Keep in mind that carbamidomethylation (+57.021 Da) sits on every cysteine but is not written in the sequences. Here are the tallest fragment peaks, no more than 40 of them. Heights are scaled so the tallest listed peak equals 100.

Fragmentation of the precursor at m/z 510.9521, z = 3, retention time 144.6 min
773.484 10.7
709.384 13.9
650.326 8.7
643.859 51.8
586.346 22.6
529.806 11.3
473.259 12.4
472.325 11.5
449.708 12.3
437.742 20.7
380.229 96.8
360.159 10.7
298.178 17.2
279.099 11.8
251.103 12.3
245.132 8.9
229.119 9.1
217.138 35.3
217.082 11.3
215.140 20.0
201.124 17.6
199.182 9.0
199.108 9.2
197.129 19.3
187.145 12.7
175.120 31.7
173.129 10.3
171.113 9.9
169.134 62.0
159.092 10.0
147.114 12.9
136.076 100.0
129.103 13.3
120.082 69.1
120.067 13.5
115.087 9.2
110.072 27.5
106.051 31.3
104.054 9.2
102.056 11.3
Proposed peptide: LMDLLADSREVIR - almost certain, 99%
Chemical formula: C65H115N19O21S
Monoisotopic mass: 1529.8236 Da
Explained intensity: 37%
Backbone bonds with an ion: 8 of 12
Protein's organism: Homo sapiens
Peak identities: 102.056 = imm. E; 104.054 = imm. M; 175.120 = y1; 217.138 = a2; 245.132 = b2; 360.159 = b3; 380.229 = y6^2+; 437.742 = y7^2+; 473.259 = y8^2+; 529.806 = y9^2+; 586.346 = y10^2+; 643.859 = y11^2+; 709.384 = y12^2+

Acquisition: The sample was taken from Homo sapiens. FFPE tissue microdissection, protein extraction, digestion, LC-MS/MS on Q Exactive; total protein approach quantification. Proteolysis was carried out with trypsin. These are HCD spectra.